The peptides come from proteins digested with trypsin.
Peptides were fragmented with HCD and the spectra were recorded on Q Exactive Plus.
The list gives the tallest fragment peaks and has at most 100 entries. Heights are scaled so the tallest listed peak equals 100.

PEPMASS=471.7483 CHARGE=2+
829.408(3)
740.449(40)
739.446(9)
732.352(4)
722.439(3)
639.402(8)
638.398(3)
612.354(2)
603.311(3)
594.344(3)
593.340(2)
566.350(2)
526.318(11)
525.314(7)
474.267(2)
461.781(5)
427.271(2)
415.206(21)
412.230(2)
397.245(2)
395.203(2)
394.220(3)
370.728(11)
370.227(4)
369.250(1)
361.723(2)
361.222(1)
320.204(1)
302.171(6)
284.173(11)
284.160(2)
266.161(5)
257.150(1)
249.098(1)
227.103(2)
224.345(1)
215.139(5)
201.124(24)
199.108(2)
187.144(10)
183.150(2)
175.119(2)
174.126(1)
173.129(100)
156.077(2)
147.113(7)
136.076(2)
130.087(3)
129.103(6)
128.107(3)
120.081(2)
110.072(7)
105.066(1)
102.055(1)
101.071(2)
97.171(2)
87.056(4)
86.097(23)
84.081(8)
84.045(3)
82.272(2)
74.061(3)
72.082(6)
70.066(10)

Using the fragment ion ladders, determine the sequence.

Taking the precursor at m/z 471.7483 with its charge of 2+, we get a neutral mass of 941.482 Da.

y series, reading in from the C-terminus, initial value water plus a proton (19.018):
y1 175.119: +156.101 = R
y(n) 474.267: +299.148 = possibly L/I + W (order not shown)
y(n) 603.311: +129.044 = E
y(n) 732.352: +129.041 = E
y(n) 829.408: +97.056 = P
MH+ - last y ion: 113.08 = L/I

The steps fix LPEE(299.148 Da)R, where a mass stands for residues that they leave open. Any L could be I.

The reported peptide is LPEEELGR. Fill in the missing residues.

299.148: ELG, 299.148 by calculation
Total: 941.482 Da calculated, 941.482 Da from the precursor.

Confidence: 90%
Could also be: LPEDEALR: 5%
Ions assigned for the first candidate: 70.066 = imm P; 84.045 = imm E-H2O; 86.097 = imm L/I; 102.055 = imm E; 175.119 = y1; 183.150 = a2; 415.206 = y7 2+; 474.267 = y4; 603.311 = y5; 732.352 = y6; 829.408 = y7
Probable second peptide in the scan: SITLLQHK (2+), giving 147.113 = y1; 201.124 = b2; 284.173 = y2; 302.171 = b3; 412.230 = y3; 525.314 = y4; 638.398 = y5; 739.446 = y6